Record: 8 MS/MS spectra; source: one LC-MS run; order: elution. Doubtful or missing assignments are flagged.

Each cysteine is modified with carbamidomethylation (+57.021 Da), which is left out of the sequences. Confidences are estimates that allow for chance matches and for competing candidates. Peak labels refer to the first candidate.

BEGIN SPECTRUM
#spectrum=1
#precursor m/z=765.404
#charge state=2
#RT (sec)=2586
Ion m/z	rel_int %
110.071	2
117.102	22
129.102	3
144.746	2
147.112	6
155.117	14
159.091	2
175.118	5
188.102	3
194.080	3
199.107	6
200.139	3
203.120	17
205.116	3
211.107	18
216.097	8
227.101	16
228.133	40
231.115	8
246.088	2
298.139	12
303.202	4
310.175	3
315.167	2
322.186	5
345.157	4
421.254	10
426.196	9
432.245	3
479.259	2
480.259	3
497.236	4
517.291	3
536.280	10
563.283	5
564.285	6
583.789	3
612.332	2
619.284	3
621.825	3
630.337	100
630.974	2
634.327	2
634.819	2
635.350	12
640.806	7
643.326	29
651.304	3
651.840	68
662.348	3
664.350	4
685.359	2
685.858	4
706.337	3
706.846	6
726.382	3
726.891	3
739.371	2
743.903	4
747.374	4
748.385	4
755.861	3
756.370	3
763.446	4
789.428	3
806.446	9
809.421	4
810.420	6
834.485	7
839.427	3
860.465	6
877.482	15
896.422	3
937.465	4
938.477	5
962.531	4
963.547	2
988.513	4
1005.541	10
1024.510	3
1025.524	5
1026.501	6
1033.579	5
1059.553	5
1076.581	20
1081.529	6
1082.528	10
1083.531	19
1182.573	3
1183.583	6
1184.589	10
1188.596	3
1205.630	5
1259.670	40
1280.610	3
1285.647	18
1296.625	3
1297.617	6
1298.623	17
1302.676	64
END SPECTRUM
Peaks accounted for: none
Leading candidate: unassigned

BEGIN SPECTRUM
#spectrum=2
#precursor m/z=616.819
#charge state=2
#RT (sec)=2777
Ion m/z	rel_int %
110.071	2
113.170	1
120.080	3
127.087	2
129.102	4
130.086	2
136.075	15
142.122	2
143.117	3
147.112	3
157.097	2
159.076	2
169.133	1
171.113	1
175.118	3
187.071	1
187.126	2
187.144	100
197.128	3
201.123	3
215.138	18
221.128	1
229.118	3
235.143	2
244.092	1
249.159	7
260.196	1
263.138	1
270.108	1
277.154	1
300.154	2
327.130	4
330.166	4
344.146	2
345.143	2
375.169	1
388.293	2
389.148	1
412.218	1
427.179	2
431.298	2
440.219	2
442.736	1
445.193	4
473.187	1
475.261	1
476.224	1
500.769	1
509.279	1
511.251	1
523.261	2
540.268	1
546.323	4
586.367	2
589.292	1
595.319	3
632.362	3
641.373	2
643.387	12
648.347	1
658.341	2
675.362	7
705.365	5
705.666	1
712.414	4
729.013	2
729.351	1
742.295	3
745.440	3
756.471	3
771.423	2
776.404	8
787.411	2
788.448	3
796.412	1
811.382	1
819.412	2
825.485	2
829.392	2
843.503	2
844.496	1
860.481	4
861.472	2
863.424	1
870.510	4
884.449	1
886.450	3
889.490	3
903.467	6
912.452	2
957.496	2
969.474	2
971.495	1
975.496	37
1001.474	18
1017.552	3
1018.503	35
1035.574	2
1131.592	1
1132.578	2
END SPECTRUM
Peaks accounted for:
- 147.112: y1
- 260.196: y2
- 431.298: y3
- 546.323: y4
- 675.362: y5
- 788.448: y6
- 903.467: y7
- 1018.503: y8
- 1131.592: y9
- 215.138: b2
- 330.166: b3
- 445.193: b4
- 129.102: y1-H2O
- 130.086: y1-NH3
- 658.341: y5-NH3
- 771.423: y6-NH3
- 886.450: y7-NH3
- 1001.474: y8-NH3
- 197.128: b2-H2O
- 427.179: b4-H2O
- 540.268: b5-H2O
- 187.144: a2
- 201.123: ID-CO internal
- 229.118: ID internal
- 344.146: IDD internal
- 473.187: DDLE internal
Leading candidate: TIDDLEDK[Carbamyl]LK (confidence 0.90)
Monoisotopic mass: 1231.6296 Da | Bond coverage: 9 of 9 | Residues the ladder does not order: none

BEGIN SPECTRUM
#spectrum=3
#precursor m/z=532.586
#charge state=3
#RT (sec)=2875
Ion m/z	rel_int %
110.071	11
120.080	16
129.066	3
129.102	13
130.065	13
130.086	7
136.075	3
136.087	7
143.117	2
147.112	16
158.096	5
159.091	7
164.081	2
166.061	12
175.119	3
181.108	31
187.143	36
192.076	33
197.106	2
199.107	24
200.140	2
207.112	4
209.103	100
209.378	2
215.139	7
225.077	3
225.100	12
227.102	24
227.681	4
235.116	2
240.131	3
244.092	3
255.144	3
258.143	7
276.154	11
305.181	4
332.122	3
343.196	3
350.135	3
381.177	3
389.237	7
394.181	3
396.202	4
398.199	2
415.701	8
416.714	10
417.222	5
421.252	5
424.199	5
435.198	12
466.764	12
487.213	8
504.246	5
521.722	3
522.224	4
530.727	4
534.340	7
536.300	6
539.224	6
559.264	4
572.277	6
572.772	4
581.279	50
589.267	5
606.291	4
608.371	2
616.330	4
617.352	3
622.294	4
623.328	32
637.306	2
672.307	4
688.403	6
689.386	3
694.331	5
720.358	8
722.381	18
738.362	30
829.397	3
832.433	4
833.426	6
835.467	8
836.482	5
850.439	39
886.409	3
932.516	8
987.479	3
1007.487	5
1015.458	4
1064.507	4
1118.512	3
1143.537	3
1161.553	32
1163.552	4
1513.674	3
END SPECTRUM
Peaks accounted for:
- 147.112: y1
- 276.154: y2
- 389.237: y3
- 536.300: y4
- 623.328: y5
- 738.362: y6
- 1007.487: y8
- 504.246: y8^2
- 1064.507: y9
- 1161.553: y10
- 581.279: y10^2
- 694.331: y12^2
- 209.103: b2
- 435.198: b4
- 589.267: b6
- 672.307: b7
- 487.213: b9^2
- 530.727: b10^2
- 129.102: y1-H2O
- 130.086: y1-NH3
- 258.143: y2-H2O
- 720.358: y6-H2O
- 1143.537: y10-H2O
- 572.277: y10-H2O^2
- 572.772: y10-NH3^2
- 521.722: b10-H2O^2
- 181.108: a2
- 199.107: PE-CO internal
- 227.102: PE internal
- 235.116: HP internal
- 332.122: DSF-H2O internal
- 350.135: DSF internal
- 381.177: PEPG internal
- 424.199: PGT[Dehydrated]W internal
- 539.224: PGT[Dehydrated]WD internal
- 110.071: imm. H
- 120.080: imm. F
- 159.091: imm. W
- 522.224: b10-H2O^2 isotope
Leading candidate: AHPEPGT[Dehydrated]WDSFLEK (confidence 0.85); or something unlisted (confidence 0.15)
Monoisotopic mass: 1594.7416 Da | Bond coverage: 11 of 13 | Residues the ladder does not order: A1-H2, P3-E4

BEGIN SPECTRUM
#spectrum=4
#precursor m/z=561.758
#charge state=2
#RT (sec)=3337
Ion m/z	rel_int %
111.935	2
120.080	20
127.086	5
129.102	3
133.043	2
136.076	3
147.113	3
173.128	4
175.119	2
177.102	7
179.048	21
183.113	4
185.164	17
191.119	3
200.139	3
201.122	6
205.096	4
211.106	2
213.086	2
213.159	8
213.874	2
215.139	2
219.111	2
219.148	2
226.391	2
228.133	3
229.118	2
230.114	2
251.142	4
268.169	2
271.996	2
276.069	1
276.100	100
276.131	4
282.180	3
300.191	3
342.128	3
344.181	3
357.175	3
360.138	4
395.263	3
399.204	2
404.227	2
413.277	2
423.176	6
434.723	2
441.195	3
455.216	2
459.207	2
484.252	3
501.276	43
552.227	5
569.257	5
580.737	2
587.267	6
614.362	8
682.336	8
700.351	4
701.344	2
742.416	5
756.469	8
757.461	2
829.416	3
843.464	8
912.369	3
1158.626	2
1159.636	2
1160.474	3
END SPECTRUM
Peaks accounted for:
- 179.048: y1
- 276.100: y2
- 228.133: b2
- 357.175: b3
- 587.267: b5
- 700.351: b6
- 211.106: b2-NH3
- 441.195: b4-NH3
- 569.257: b5-H2O
- 682.336: b6-H2O
- 829.416: b7-H2O
- 200.139: a2
- 201.122: VE-CO internal
- 229.118: VE internal
- 342.128: ETE-H2O internal
- 344.181: TEL internal
- 360.138: ETE internal
- 459.207: VETE internal
- 120.080: imm. F
- 133.043: imm. C(cam)
Leading candidate: QVETELFPC (confidence 0.99)
Monoisotopic mass: 1121.5063 Da | Bond coverage: 6 of 8 | Peptide ends: one end was not made by the enzyme | Residues the ladder does not order: Q1-V2, T4-E5

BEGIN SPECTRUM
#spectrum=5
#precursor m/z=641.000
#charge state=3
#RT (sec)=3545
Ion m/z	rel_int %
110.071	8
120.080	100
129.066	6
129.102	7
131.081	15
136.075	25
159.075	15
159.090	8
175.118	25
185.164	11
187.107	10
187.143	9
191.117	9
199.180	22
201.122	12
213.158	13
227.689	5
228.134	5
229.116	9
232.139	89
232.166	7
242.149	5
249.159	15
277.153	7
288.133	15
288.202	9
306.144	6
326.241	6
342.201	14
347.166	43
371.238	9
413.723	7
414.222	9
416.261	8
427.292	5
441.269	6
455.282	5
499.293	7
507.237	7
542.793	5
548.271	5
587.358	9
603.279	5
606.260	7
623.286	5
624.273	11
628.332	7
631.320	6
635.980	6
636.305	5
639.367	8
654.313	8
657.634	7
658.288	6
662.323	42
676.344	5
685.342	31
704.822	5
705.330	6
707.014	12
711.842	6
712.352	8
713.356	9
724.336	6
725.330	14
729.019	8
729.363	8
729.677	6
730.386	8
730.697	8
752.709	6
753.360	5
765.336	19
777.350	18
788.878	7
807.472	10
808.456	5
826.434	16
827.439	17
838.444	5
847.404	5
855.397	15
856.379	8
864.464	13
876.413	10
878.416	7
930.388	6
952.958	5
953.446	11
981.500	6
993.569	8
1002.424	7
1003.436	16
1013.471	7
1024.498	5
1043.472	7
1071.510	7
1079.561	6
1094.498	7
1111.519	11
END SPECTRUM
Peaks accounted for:
- 175.118: y1
- 288.202: y2
- 416.261: y3
- 587.358: y4
- 864.464: y6
- 1024.498: y7
- 1111.519: y8
- 342.201: b3
- 455.282: b4
- 753.360: b12^2
- 1094.498: y8-NH3
- 199.180: a2
- 427.292: a4
- 136.075: imm. Y
Leading candidate: LLDLVQQSCNYK[Carbamyl]QLR (confidence 0.40); or something unlisted (confidence 0.60)

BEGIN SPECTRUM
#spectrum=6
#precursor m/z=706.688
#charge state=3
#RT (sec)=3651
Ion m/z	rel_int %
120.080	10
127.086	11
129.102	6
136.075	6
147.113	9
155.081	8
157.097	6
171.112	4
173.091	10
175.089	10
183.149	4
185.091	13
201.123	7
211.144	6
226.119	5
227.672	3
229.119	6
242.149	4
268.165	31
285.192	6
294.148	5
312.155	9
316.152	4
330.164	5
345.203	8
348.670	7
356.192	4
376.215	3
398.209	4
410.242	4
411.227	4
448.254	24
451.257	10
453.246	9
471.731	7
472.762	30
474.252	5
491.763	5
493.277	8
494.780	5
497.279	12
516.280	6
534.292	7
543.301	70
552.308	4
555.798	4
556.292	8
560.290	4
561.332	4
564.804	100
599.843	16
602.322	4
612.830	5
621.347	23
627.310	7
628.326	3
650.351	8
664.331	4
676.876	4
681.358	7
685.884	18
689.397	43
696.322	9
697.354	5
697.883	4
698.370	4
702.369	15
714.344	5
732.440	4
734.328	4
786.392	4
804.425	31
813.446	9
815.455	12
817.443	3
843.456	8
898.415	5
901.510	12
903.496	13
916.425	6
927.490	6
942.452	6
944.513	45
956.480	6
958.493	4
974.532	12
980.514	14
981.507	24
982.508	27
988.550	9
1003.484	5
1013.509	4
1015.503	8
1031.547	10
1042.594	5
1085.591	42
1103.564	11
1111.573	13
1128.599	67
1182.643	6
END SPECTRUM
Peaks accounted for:
- 147.113: y1
- 493.277: y4
- 689.397: y6
- 345.203: y6^2
- 804.425: y7
- 903.496: y8
- 974.532: y9
- 1103.564: y10
- 958.493: y19^2
- 916.425: b10
- 129.102: y1-H2O
- 201.123: y2-NH3
- 898.415: b10-H2O
- 175.089: a2
- 120.080: imm. F
Leading candidate: AMPQSGTGVSVEAVDPVFQAK (confidence 0.90)
Monoisotopic mass: 2117.0463 Da | Bond coverage: 9 of 20 | Peptide ends: one end was not made by the enzyme | Residues the ladder does not order: A1-M2, P3-S10, P16-V17, F18-A20

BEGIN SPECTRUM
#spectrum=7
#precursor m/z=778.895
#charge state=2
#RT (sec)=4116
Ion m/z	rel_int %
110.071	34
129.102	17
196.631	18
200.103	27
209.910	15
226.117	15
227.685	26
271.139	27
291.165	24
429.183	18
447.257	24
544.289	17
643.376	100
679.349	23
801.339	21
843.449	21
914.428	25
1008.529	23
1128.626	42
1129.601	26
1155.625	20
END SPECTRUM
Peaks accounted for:
- 291.165: y3
- 447.257: y5
- 643.376: y7
- 1008.529: y10
- 1155.625: y11
- 679.349: y13^2
- 200.103: b2
- 271.139: b3
- 801.339: b7
- 914.428: b8
- 129.102: y1-H2O
- 110.071: imm. H
Leading candidate: AQAMFDHIPVGVGSK (confidence 0.99)
Monoisotopic mass: 1555.7817 Da | Bond coverage: 8 of 14 | Peptide ends: one end was not made by the enzyme | Residues the ladder does not order: A1-Q2, D6-H7, P9-V10, G11-V12, G13-K15

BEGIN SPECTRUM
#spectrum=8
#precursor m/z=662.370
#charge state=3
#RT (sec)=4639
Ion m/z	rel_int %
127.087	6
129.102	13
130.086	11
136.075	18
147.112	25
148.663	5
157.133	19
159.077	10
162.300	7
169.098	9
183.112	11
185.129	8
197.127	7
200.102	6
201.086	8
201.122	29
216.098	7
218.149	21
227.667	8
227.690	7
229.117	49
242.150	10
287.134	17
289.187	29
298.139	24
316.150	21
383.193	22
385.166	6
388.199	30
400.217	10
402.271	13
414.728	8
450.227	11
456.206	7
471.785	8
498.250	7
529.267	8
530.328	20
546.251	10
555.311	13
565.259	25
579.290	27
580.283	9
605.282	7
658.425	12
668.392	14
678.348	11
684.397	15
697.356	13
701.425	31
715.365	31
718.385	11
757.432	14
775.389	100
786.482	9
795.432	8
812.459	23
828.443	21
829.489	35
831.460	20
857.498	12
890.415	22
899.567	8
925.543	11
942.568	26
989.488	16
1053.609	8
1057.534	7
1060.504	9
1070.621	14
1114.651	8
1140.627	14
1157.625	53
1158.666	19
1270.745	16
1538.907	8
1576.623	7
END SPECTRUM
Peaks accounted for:
- 147.112: y1
- 218.149: y2
- 289.187: y3
- 402.271: y4
- 530.328: y5
- 701.425: y6
- 829.489: y7
- 942.568: y8
- 471.785: y8^2
- 1070.621: y9
- 1270.745: y11
- 229.117: b2
- 316.150: b3
- 715.365: b7
- 828.443: b8
- 129.102: y1-H2O
- 130.086: y1-NH3
- 684.397: y6-NH3
- 812.459: y7-NH3
- 925.543: y8-NH3
- 1053.609: y9-NH3
- 1140.627: y10-NH3
- 298.139: b3-H2O
- 498.250: b5-H2O
- 697.356: b7-H2O
- 201.122: a2
- 157.133: LA-CO internal
- 159.077: SA internal
- 185.129: LA internal
- 200.102: AQ internal
- 216.098: SQ internal
- 242.150: QL internal
- 287.134: SAQ internal
- 400.217: LSAQ internal
Leading candidate: IDSLSAQLSQLQK[Carbamyl]QLAAK (confidence 0.90)
Monoisotopic mass: 1984.0953 Da | Bond coverage: 13 of 17 | Residues the ladder does not order: I1-D2, L4-Q7

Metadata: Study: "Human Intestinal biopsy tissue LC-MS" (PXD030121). The sample was sourced from Homo sapiens. Sample conditions: material: colon biopsy tissue; clinical group: severe ulcerative colitis; treatment: none (no infliximab history). The digesting enzyme was trypsin. Acquisition: HCD on Orbitrap Exploris 480.